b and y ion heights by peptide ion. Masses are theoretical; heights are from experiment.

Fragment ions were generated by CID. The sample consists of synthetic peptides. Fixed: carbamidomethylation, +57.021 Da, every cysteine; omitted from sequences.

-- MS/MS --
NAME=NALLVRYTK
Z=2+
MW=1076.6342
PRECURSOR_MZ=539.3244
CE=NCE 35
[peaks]
186.087: 12 <b2>
248.160: 5 <y2>
284.166: 2 <y4++>
299.171: 59 <b3>
390.242: 7 <y6++>
411.224: 8 <y3>
412.255: 13 <b4>
415.748: 6 <b7++>
446.784: 79 <y7++>
466.272: 8 <b8++>
482.303: 33 <y8++>
511.324: 14 <b5>
567.325: 27 <y4>
666.393: 80 <y5>
667.425: 38 <b6>
779.477: 100 <y6>
830.488: 13 <b7>
892.561: 41 <y7>
931.536: 23 <b8>
963.599: 2 <y8>

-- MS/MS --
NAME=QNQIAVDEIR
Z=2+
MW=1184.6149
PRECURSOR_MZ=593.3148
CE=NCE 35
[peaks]
243.109: 7 <b2>
288.203: 11 <y2>
371.167: 7 <b3>
417.246: 11 <y3>
484.251: 11 <b4>
532.273: 74 <y4>
555.289: 4 <b5>
631.341: 48 <y5>
654.357: 4 <b6>
702.378: 100 <y6>
815.462: 30 <y7>
943.521: 19 <y8>

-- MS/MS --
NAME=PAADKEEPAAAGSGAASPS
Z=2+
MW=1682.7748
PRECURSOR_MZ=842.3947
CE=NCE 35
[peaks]
290.135: 5 <y3>
355.161: 4 <b4>
483.256: 2 <b5>
554.767: 1 <b12++>
612.299: 3 <b6>
633.284: 22 <y8>
662.312: 7 <b15++>
665.318: 2 <y15++>
697.831: 20 <b16++>
704.321: 13 <y9>
722.831: 10 <y16++>
741.341: 100 <b7>
758.350: 4 <y17++>
775.358: 4 <y10>
789.873: 3 <b18++>
793.868: 7 <y18++>
838.394: 1 <b8>
909.431: 5 <b9>
943.448: 9 <y12>
980.468: 22 <b10>
1051.505: 33 <b11>
1072.491: 1 <y13>
1195.559: 2 <b13>
1323.618: 4 <b15>
1394.655: 19 <b16>
1444.655: 2 <y16>
1481.687: 31 <b17>

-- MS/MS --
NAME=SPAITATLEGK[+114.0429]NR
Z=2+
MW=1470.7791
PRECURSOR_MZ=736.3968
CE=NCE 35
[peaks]
256.129: 22 <b3>
289.162: 10 <y2>
369.213: 25 <b4>
466.251: 1 <y7++>
470.261: 15 <b5>
501.770: 3 <y8++>
531.300: 17 <y3>
541.298: 15 <b6>
552.294: 5 <y9++>
588.321: 100 <y4>
592.320: 2 <b11++>
608.836: 11 <y10++>
642.346: 15 <b7>
644.354: 14 <y11++>
649.341: 5 <b12++>
692.881: 9 <y12++>
717.364: 95 <y5>
755.430: 11 <b8>
830.448: 52 <y6>
884.472: 32 <b9>
931.496: 81 <y7>
941.494: 6 <b10>
1002.533: 58 <y8>
1103.580: 99 <y9>
1183.632: 12 <b11>
1216.664: 10 <y10>
1287.702: 3 <y11>
1297.675: 5 <b12>